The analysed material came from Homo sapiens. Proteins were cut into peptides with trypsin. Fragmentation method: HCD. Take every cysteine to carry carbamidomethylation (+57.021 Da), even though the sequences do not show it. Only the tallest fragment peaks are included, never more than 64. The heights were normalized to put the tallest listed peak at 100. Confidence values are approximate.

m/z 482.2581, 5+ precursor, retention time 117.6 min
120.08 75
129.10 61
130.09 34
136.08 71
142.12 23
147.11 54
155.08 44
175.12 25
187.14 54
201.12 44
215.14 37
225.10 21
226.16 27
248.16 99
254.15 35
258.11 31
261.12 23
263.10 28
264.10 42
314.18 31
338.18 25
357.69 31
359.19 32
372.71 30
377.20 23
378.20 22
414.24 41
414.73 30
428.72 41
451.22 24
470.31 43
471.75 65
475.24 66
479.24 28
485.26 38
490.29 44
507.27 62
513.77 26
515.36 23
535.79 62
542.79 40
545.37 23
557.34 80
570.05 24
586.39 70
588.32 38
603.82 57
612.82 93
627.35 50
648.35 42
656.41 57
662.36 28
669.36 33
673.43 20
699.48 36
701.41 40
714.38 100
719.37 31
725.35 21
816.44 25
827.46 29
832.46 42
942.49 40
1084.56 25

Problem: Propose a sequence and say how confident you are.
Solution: (ac)-LTLYDIAHTPGVAADLSHIETK
Posterior probability: 0.90

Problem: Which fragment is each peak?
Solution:
m/z 129.10: y(1)-H2O
m/z 130.09: y(1)-NH3
m/z 136.08: immonium Y
m/z 147.11: y(1)
m/z 155.08: internal-PG
m/z 187.14: internal-TL-CO
m/z 201.12: internal-LS
m/z 215.14: internal-TL
m/z 225.10: internal-SH
m/z 248.16: y(2)
m/z 254.15: internal-PGV
m/z 258.11: internal-AAD
m/z 314.18: y(5)++
m/z 338.18: internal-LSH
m/z 357.69: y(6)++
m/z 359.19: y(3)-H2O
m/z 414.24: y(7)++
m/z 471.75: y(8)++
m/z 490.29: y(4)
m/z 507.27: y(9)++
m/z 535.79: b(9)++
m/z 542.79: y(10)++
m/z 603.82: b(11)-H2O++
m/z 612.82: b(11)++
m/z 627.35: y(5)
m/z 662.36: b(12)++
m/z 669.36: y(13)++
m/z 714.38: y(6)
m/z 827.46: y(7)
m/z 942.49: y(8)
m/z 1084.56: y(10)

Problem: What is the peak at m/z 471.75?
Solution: For m/z 471.75, the assignment is y(8)++: the last 8 residues (DLSHIETK), charge 2+.

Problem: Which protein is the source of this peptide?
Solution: Malate dehydrogenase, mitochondrial (MDH2, P40926), residues 53 to 74.

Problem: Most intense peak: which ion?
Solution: m/z: 714.38 | Ion: y(6) | Description: the last 6 residues (SHIETK), charge 1+

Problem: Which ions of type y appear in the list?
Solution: y1, y2, y4, y5, y6, y7, y8, y9, y10 and y13.